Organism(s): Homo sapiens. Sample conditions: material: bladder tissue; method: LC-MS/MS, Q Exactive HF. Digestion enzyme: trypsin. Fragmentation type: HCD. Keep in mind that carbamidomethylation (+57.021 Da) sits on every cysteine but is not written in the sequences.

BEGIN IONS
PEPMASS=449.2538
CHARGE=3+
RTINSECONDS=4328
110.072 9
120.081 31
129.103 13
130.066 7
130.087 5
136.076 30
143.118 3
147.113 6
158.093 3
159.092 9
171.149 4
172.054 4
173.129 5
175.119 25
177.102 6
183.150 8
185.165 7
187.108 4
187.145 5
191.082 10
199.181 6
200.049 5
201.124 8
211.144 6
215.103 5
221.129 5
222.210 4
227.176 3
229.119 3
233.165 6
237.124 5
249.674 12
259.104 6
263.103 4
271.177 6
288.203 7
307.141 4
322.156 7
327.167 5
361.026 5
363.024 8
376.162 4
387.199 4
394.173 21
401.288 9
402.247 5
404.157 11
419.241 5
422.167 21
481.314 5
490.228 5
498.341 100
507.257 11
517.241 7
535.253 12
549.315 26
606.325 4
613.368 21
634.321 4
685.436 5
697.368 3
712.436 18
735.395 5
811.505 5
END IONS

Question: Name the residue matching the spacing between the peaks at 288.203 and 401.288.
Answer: The two peaks differ by 113.085; this matches leucine or isoleucine (L/I), residue mass 113.084.

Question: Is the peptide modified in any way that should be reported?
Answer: The answer is no.

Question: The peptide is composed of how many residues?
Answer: Number of residues: 13.

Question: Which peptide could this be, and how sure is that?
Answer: {"SGGGYIVVDPILR": "very strong"}

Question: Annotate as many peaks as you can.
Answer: 498.341 = y4, 136.076 = imm(Y), 175.119 = y1, 422.167 = b5, 613.368 = y5, 394.173 = a5, 712.436 = y6, 249.674 = y4^2, 535.253 = b6, 507.257 = a6, 404.157 = b5-H2O, 401.288 = y3, 183.150 = internal PI-CO, 517.241 = b6-H2O, 288.203 = y2, 211.144 = internal PI, 259.104 = b4, 271.177 = y2-NH3, 199.181 = internal IL-CO, 811.505 = y7, 481.314 = y4-NH3, 215.103 = internal VD, 187.108 = internal VD-CO, 634.321 = b7, 606.325 = a7, 227.176 = internal IL, 158.093 = y1-NH3

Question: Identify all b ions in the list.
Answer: b4, b5, b6 and b7.